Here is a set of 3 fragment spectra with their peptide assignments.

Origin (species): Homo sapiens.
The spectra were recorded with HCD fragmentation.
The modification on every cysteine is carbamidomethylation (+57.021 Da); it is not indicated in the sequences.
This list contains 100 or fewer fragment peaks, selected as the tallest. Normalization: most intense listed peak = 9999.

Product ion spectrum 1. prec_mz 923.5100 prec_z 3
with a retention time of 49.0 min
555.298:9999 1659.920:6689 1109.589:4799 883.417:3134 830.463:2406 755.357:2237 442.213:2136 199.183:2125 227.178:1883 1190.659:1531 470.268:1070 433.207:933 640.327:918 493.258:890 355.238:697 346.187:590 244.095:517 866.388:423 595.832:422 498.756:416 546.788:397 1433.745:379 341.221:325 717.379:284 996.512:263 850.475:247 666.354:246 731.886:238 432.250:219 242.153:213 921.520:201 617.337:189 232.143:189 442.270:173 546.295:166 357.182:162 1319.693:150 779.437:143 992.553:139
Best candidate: (+43.01)-AGTIAGLNVLRIINEPTAAAIAYGLDK
Chance of being right: 90%
Calculated monoisotopic mass: 2767.5232 Da
Mass error: -5.4 ppm
Matched intensity: 32%
Taxon: Homo sapiens
Fragment annotation: 242.153 = internal-IAG; 341.221 = internal-IIN; 355.238 = internal-IAGL; 357.182 = internal-INE; 432.250 = y4; 470.268 = internal-IINE; 595.832 = y12++; 666.354 = y6; 717.379 = y14++; 779.437 = y7; 830.463 = y16++; 850.475 = y8; 921.520 = y9; 992.553 = y10; 1190.659 = y12; 1319.693 = y13; 1433.745 = y14; 1659.920 = y16

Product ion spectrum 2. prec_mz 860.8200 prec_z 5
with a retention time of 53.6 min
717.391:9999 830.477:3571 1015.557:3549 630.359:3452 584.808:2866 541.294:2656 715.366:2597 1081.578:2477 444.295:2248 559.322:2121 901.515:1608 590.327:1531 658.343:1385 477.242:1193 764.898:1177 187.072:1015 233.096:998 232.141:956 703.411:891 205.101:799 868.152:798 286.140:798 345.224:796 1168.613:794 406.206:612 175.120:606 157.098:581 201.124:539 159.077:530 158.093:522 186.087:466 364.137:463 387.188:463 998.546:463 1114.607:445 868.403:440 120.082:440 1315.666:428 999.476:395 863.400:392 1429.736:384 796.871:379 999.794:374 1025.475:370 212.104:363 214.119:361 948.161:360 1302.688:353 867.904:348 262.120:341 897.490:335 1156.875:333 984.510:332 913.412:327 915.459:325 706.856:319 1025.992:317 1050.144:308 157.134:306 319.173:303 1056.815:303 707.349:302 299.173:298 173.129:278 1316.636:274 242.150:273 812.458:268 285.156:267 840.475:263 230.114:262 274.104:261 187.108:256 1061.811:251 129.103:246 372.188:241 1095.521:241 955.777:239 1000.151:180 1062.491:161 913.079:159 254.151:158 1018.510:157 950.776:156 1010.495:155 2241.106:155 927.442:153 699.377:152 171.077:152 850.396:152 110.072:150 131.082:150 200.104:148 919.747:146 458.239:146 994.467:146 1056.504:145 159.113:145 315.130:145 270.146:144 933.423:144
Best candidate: RDMFCAGRVPEEDLKRTMMACGGSIQTSVNALSADVLGR via the M+1 peak
Chance of being right: 90%
Calculated monoisotopic mass: 4298.0487 Da
Matched intensity: 55%
Taxon: Homo sapiens
Fragment annotation: 120.082 = Imm-F; 131.082 = internal-SA-CO; 158.093 = y1-NH3; 159.077 = internal-SA; 159.113 = internal-SV-CO; 173.129 = internal-SI-CO; 175.120 = y1; 186.087 = internal-NA; 187.072 = internal-AD; 187.108 = internal-SV; 201.124 = internal-SI; 205.101 = internal-TM-CO; 212.104 = internal-QT-H2O; 214.119 = internal-VN; 230.114 = internal-QT; 232.141 = y2; 233.096 = internal-TM; 242.150 = internal-IQ; 274.104 = internal-SAD; 285.156 = internal-VNA; 286.140 = internal-ADV; 299.173 = internal-NAL; 345.224 = y3; 364.137 = internal-TMM; 372.188 = internal-SVNA; 387.188 = internal-LSAD; 444.295 = y4; 559.322 = y5; 630.359 = y6; 699.377 = y7-H2O; 717.391 = y7; 812.458 = y8-H2O; 830.477 = y8; 901.515 = y9; 999.794 = b26+++; 1015.557 = y10; 1062.491 = b28+++; 1095.521 = b29+++

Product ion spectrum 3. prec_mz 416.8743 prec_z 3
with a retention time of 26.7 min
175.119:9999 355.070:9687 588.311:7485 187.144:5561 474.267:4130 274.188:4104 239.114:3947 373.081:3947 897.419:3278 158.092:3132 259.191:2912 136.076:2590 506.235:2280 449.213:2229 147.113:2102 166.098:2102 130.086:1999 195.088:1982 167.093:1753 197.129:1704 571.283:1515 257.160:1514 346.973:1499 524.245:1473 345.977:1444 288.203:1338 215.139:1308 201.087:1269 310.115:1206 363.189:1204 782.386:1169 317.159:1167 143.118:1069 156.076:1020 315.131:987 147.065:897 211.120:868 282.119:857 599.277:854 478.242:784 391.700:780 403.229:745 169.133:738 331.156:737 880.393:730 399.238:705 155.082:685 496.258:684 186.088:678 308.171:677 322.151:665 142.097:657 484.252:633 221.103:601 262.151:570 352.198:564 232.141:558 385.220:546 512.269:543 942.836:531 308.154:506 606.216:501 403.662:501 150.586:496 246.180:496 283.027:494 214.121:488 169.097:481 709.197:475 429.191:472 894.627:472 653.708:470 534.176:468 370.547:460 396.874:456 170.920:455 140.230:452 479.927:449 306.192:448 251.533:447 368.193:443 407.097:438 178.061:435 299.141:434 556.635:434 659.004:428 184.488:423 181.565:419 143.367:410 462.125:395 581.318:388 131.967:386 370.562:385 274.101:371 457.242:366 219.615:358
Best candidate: HTIN(+0.98)GHNAEVR
Chance of being right: 99%
Calculated monoisotopic mass: 1247.6007 Da
Mass error: +0.3 ppm
Matched intensity: 54%
Taxon: Homo sapiens
Fragment annotation: 158.092 = y1-NH3; 167.093 = internal-GH-CO; 175.119 = y1; 186.088 = internal-NA; 187.144 = internal-TI-CO; 195.088 = internal-GH; 197.129 = internal-TI-H2O; 201.087 = internal-AE; 211.120 = a2; 215.139 = internal-TI; 221.103 = b2-H2O; 239.114 = b2; 257.160 = y2-NH3; 274.188 = y2; 310.115 = internal-N(+0.98)GH; 315.131 = internal-NAE; 322.151 = b6-H2O++; 331.156 = b6++; 352.198 = b3; 363.189 = y6++; 385.220 = y3-H2O; 391.700 = y7++; 403.229 = y3; 449.213 = y8++; 457.242 = y4-NH3; 474.267 = y4; 506.235 = b5-H2O; 524.245 = b5; 571.283 = y5-NH3; 588.311 = y5; 782.386 = y7; 880.393 = y8-NH3; 897.419 = y8